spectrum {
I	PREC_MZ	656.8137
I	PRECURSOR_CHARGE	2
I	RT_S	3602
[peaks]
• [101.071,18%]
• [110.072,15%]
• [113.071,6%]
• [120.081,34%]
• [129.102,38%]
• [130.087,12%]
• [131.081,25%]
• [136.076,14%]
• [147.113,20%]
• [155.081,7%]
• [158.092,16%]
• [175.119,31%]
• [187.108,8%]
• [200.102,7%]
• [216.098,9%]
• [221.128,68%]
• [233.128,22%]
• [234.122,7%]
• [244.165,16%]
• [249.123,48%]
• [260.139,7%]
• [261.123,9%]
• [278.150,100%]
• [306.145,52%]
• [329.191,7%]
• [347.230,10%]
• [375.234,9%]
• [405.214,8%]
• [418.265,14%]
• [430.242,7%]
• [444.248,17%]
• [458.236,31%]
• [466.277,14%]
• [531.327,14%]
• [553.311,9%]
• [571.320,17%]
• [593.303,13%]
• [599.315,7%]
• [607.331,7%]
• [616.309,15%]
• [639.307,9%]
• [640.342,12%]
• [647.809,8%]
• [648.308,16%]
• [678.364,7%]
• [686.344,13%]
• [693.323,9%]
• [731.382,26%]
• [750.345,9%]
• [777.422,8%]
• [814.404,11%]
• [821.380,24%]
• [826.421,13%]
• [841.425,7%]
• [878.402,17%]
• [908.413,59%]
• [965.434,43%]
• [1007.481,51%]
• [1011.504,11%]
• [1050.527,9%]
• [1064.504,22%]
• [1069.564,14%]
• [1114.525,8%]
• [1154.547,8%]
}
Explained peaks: {"147.113": "y1", "347.230": "y3", "418.265": "y4", "693.323": "y6", "821.380": "y8", "908.413": "y9", "1007.481": "y10", "1154.547": "y11", "306.145": "b2", "405.214": "b3", "129.102": "y1-H2O", "130.087": "y1-NH3", "131.081": "a1", "278.150": "a2", "647.809": "prec-H2O^2", "216.098": "internal SGA", "120.081": "imm F"}
Peptide: [Carbamidomethyl]-TFVSGAC[Carbamidomethyl]DASIK (confidence 60%); else TFVSGAC[Carbamidomethyl]D[Carbamidomethyl]ASIK (confidence 15%)
Positional isomers that this scan does not fully resolve.
Neutral mass: 1311.613 Da

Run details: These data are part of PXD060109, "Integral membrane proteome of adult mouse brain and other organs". Organism: Mus musculus. Membrane preparations extracted with 100 mM Na2CO3 pH 11, pellets solubilized in ComplexioLyte91, short SDS-PAGE, in-gel tryptic digestion; nanoLC C18 reversed-phase, LTQ Orbitrap XL (also Q Exactive HF-X), label-free quantification. Sample conditions: genotype: wild type; material: lung; extract: integral membrane fraction (carbonate-extracted); time: adult. Peptides were produced with trypsin as the protease.